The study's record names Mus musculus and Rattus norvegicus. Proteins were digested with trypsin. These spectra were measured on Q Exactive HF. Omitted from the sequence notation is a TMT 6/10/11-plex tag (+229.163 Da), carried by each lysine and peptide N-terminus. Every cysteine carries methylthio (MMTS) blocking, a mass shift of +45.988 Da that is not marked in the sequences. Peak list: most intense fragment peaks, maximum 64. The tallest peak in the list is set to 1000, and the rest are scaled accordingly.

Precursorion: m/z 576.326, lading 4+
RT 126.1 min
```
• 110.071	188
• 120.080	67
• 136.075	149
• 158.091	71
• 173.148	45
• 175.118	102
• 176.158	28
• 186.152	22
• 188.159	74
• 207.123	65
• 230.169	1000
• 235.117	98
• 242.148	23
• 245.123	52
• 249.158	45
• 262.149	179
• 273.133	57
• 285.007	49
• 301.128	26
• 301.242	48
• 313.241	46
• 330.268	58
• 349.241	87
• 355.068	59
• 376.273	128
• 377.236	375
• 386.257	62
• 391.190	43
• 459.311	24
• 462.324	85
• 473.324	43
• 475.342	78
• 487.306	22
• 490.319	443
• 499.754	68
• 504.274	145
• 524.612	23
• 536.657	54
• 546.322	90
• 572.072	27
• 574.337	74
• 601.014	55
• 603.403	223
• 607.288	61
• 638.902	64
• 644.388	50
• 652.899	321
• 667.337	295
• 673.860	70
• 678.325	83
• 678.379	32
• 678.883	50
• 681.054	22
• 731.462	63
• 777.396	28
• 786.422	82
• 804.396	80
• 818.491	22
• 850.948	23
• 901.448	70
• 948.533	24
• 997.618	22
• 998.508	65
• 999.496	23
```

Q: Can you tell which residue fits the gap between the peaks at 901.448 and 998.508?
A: Between the peaks lies a gap of 97.060, matching proline (P), for which the residue mass is 97.053.

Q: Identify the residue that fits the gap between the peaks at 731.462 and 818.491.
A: The spacing of 87.029 matches serine (S), whose residue mass is 87.032.

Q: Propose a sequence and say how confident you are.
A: FIIQSEKPPHYLESR
Probability: 99%

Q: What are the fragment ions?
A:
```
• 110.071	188 [imm H]
• 120.080	67 [imm F]
• 136.075	149 [imm Y]
• 158.091	71 [y1-NH3]
• 173.148	45 [n/a]
• 175.118	102 [y1]
• 176.158	28 [n/a]
• 186.152	22 [n/a]
• 188.159	74 [n/a]
• 207.123	65 [int. PH-CO]
• 230.169	1000 [tag ion]
• 235.117	98 [int. PH]
• 242.148	23 [int. IQ]
• 245.123	52 [y2-NH3]
• 249.158	45 [n/a]
• 262.149	179 [y2]
• 273.133	57 [int. HY-CO]
• 285.007	49 [n/a]
• 301.128	26 [int. HY]
• 301.242	48 [n/a]
• 313.241	46 [n/a]
• 330.268	58 [n/a]
• 349.241	87 [a1]
• 355.068	59 [n/a]
• 376.273	128 [n/a]
• 377.236	375 [b1]
• 386.257	62 [n/a]
• 391.190	43 [y3]
• 459.311	24 [int. EK-CO]
• 462.324	85 [a2]
• 473.324	43 [n/a]
• 475.342	78 [n/a]
• 487.306	22 [int. EK]
• 490.319	443 [b2]
• 499.754	68 [y8^2+]
• 504.274	145 [y4]
• 524.612	23 [y11^3+]
• 536.657	54 [n/a]
• 546.322	90 [n/a]
• 572.072	27 [prec-NH3^4+]
• 574.337	74 [int. SEK]
• 601.014	55 [n/a]
• 603.403	223 [b3]
• 607.288	61 [n/a]
• 638.902	64 [n/a]
• 644.388	50 [b7-NH3^2+]
• 652.899	321 [b7^2+]
• 667.337	295 [y5]
• 673.860	70 [n/a]
• 678.325	83 [n/a]
• 678.379	32 [y9^2+]
• 678.883	50 [y9^2+ 13C]
• 681.054	22 [b13^3+]
• 731.462	63 [b4]
• 777.396	28 [n/a]
• 786.422	82 [y11^2+]
• 804.396	80 [y6]
• 818.491	22 [b5]
• 850.948	23 [n/a]
• 901.448	70 [y7]
• 948.533	24 [n/a]
• 997.618	22 [n/a]
• 998.508	65 [y8]
• 999.496	23 [n/a]
```

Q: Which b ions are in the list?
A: b1, b2, b3, b4, b5, b7 and b13.